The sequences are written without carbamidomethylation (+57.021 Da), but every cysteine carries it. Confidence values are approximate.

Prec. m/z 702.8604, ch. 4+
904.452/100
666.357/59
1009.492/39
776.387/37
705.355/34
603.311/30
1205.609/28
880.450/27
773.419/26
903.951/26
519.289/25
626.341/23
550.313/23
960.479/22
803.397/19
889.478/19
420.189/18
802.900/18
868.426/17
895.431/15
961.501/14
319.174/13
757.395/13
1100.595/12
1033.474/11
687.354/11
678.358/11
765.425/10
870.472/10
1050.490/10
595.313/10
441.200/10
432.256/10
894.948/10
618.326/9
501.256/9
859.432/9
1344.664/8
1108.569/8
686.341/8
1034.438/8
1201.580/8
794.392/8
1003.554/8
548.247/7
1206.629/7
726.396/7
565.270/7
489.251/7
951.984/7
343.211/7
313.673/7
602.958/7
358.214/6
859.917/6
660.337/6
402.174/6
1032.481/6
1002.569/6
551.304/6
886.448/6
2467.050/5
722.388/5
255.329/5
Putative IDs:
  QHDALLGAEDPKLSEMALLASVVHTY: 0.90
Modified residues: none
Chemical formula: C124H198N32O40S
Theoretical neutral mass: 2807.4164 Da
Intensity explained: 37%
Bond coverage: 11 of 25
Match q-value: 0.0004
From protein: Propionyl-CoA carboxylase, alpha subunit (pccA, Q1DDA2)
Protein positions: 445-470
Protein's organism: Myxococcus xanthus
Specificity: one end was not made by the enzyme
Ion assignments:
mz,ion
402.174,y3-H2O
420.189,y3
548.247,b5-NH3
565.270,b5
602.958,b17+++
618.326,y5
660.337,b6-H2O
678.358,b6
686.341,b13-NH3++
687.354,y6-H2O
705.355,y6
776.387,y7
794.392,b15-NH3++
802.900,b15++
803.397,b15++ M+1
859.917,b16-NH3++
868.426,b16++
889.478,y8
894.948,b17-H2O++
895.431,b17-NH3++
903.951,b17++
951.984,b18-NH3++
960.479,b18++
1002.569,y9
1032.481,b10-H2O
1033.474,b10-NH3
1050.490,b10

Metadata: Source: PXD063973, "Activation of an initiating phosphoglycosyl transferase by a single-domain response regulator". Taxonomy: Myxococcus xanthus DK 1622. Conditions of this sample: strain: DK1622 background; material: cells. Peptides were produced with trypsin as the protease. Instrument: Orbitrap Exploris 480; fragmentation: HCD.